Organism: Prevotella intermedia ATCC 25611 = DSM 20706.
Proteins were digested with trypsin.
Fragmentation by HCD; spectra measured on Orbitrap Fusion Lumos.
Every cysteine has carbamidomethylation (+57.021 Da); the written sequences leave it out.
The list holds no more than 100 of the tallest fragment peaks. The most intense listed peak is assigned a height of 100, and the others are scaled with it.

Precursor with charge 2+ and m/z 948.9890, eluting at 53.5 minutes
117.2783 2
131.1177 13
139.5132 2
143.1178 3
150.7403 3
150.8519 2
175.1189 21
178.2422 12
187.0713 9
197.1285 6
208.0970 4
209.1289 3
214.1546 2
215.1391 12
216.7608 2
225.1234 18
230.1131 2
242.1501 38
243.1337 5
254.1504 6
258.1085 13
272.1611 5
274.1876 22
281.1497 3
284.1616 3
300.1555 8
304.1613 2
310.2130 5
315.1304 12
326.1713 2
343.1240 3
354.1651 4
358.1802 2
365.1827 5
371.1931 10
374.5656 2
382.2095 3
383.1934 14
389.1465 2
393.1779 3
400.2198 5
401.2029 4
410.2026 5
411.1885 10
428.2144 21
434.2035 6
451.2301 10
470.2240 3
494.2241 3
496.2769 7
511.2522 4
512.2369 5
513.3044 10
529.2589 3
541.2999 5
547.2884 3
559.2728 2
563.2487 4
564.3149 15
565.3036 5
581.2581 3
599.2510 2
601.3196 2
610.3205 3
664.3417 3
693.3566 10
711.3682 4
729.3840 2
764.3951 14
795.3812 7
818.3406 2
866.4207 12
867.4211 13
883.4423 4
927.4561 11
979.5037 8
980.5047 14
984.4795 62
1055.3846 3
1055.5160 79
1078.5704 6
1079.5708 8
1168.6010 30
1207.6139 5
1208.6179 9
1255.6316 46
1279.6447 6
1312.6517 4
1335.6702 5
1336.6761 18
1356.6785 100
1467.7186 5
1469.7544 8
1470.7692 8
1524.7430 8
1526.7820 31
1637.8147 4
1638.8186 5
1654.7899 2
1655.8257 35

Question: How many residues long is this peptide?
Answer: 17 residues long.

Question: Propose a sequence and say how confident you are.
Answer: IQEGITSLAGYAEIFER
Reliability: secure
Competing matches: none close

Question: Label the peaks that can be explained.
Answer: 175.12 y1+ | 187.07 int(EG) | 197.13 int(IT-H2O) | 214.15 a2+ | 215.14 int(IT) | 225.12 b2-NH3+ | 230.11 int(QE-CO) | 242.15 b2+ | 243.13 int(EI) | 254.15 int(GIT-H2O) | 258.11 int(QE) | 272.16 int(GIT) | 300.16 int(EGI) | 304.16 y2+ | 315.13 int(QEG) | 354.17 b3-NH3+ | 371.19 b3+ | 400.22 a4+ | 401.20 int(EGIT) | 410.20 b4-H2O+ | 411.19 b4-NH3+ | 428.21 b4+ | 434.20 y3-NH3+ | 451.23 y3+ | 513.30 a5+ | 541.30 b5+ | 547.29 y4-NH3+ | 564.31 y4+ | 693.36 y5+ | 711.37 b7-H2O+ | 729.38 b7+ | 764.40 y6+ | 883.44 y16-H2O++ | 927.46 y7+ | 984.48 y8+ | 1055.52 y9+ | 1168.60 y10+ | 1255.63 y11+ | 1356.68 y12+ | 1469.75 y13+ | 1470.77 y13+ isotope | 1526.78 y14+ | 1637.81 y15-H2O+ | 1638.82 y15-H2O+ isotope | 1655.83 y15+